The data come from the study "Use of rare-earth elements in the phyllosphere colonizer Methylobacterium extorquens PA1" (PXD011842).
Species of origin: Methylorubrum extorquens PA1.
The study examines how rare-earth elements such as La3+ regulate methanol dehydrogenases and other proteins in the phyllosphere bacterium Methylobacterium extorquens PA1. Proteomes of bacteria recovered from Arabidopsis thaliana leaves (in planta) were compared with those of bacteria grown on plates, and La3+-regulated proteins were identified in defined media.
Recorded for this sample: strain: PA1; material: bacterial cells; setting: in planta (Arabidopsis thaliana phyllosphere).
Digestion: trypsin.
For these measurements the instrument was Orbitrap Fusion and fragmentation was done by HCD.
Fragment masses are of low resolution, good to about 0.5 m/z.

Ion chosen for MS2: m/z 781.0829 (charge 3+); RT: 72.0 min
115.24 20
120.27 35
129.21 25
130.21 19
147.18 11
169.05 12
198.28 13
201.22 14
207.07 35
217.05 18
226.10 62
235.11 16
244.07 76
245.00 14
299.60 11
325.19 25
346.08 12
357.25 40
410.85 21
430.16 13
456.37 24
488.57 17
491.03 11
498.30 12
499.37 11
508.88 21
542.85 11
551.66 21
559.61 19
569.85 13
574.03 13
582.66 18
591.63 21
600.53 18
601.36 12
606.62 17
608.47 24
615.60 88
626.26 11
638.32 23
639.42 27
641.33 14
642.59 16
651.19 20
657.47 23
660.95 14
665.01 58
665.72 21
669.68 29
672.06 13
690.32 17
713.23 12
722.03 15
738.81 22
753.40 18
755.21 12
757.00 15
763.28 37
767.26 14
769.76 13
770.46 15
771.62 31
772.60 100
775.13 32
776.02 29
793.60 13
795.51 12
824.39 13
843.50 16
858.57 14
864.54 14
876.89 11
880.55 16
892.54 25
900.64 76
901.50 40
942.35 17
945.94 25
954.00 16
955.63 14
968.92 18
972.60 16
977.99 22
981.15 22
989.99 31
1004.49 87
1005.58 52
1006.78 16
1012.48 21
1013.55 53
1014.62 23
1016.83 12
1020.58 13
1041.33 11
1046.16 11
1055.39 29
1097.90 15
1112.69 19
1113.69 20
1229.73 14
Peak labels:
147.18: y1 +K
244.07: y2 +P
357.25: y3 +L
456.37: y4 +V
843.50: y7 +QMQ
900.64: y8 +G
1013.55: y9 +L
1112.69: y10 +V
669.68: y12 2+ +PQ
954.00: y17 2+
989.99: y18 2+ +A
235.11: b2 +FS
1004.49: b9
615.60: b11 2+ +PQ
665.01: b12 2+ +V
226.10: y2-H2O
217.05: b2-H2O
207.07: a2
775.13: prec-H2O 3+
120.27: immonium F
901.50: y8 iso1
1005.58: b9 iso1
1014.62: y9 iso1
Plausible peptides:
1) FSEAGNRELPQVLGQMQVLPK (near certain, 99%)
Mods: none; Chemical formula: C103H169N29O31S; Theoretical neutral mass: 2340.2260 Da; Mass error: +0.4 ppm; Explained intensity: 40%; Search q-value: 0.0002; Observed mass: 2340.227 Da